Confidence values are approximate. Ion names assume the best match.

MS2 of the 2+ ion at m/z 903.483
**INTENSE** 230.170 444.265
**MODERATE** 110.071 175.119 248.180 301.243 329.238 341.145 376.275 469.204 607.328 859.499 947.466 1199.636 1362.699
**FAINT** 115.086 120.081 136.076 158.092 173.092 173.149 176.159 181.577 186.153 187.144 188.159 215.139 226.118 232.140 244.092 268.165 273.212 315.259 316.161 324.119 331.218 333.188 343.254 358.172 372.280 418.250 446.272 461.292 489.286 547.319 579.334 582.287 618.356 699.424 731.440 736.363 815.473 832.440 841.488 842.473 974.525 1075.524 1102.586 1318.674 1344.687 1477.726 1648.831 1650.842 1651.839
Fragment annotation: none
Sequence: not identified
Observed mass: 1804.951 Da

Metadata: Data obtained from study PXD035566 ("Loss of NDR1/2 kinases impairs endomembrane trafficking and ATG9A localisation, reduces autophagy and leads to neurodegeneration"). The sample was obtained from Mus musculus. Conditions of this sample: strain: C57BL/6J background; material: hippocampus; time: postnatal day 20; extract: total proteome (phospho-enrichment flow-through), high-pH reversed-phase fraction; tmt mix: 5 control and 5 Ndr1/2 double knockout hippocampi; fraction: high-pH fraction 4. Proteins were subjected to digestion with trypsin. MS instrument: Orbitrap Eclipse | fragmentation: HCD.